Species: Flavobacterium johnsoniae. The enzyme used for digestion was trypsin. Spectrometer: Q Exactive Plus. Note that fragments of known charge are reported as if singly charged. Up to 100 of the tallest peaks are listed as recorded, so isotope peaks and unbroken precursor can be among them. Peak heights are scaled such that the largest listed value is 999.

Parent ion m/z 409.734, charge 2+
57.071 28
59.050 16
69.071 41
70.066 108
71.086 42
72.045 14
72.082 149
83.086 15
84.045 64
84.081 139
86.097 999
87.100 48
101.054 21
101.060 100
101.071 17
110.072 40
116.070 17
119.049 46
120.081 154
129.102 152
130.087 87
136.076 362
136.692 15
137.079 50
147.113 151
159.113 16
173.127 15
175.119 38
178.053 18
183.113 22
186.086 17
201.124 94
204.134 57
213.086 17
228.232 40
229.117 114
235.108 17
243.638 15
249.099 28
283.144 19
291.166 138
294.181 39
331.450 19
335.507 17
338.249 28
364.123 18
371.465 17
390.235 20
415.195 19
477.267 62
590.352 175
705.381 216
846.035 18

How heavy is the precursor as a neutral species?
(m/z − 1.00728) × 2 = 817.453 Da.

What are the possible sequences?
1) IDLSVSGK [99%]

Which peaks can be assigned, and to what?
86.097 immonium L/I, 705.381 y7, 590.352 y6, 129.102 y1-H2O, 147.113 y1, 72.082 immonium V, 84.081 immonium K-NH3, 291.166 y3, 229.117 b2, 201.124 a2, 130.087 y1-NH3, 477.267 y5, 204.134 y2, 87.100 immonium L/I iso1, 390.235 y4

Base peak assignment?
The annotation at m/z 86.097 is immonium L/I, which stands for the immonium ion of leucine or isoleucine.

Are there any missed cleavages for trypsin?
No missed sites.